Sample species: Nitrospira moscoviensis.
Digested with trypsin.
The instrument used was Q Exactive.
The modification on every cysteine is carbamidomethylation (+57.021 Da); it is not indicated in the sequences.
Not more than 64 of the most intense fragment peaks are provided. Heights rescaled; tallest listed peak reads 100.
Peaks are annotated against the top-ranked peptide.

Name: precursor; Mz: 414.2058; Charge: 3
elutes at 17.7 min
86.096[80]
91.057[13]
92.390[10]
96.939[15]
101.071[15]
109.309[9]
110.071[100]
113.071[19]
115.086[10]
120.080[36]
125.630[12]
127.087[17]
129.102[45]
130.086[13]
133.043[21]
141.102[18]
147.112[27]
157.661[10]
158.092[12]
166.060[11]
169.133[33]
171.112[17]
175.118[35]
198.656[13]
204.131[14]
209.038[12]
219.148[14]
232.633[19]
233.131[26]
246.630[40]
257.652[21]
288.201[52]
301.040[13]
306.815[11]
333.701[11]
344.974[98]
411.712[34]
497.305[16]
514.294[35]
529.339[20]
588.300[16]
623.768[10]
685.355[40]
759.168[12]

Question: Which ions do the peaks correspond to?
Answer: 86.096: immonium L/I; 110.071: immonium H; 158.092: y1-NH3; 175.118: y1; 233.131: a2; 257.652: y4^2; 288.201: y2; 411.712: y7^2; 514.294: y4; 685.355: y6

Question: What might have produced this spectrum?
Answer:
1. M(+15.99)LSAHGNPELR (99%)